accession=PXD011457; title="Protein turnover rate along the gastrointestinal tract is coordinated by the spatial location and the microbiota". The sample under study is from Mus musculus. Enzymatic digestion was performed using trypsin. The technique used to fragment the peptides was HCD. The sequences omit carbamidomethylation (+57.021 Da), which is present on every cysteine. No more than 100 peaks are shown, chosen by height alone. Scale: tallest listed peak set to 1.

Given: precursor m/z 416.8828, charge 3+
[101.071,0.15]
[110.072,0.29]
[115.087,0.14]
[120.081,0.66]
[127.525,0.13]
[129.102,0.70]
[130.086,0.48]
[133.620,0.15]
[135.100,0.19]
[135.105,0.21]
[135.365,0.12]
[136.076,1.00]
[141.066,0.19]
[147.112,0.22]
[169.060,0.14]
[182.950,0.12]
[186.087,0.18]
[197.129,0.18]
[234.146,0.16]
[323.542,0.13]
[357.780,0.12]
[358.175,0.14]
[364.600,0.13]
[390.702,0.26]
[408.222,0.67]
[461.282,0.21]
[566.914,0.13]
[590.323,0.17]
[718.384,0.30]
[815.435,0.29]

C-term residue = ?
Lysine (K)

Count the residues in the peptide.
Number of residues: 11.

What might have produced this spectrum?
- ANFTPQETRGK: high

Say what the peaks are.
  101.071 imm. Q
  120.081 imm. F
  129.102 y(1)-H2O
  130.086 y(1)-NH3
  147.112 y(1)
  169.060 b(2)-NH3
  186.087 b(2)
  408.222 y(7)^2+
  461.282 y(4)
  590.323 y(5)
  718.384 y(6)
  815.435 y(7)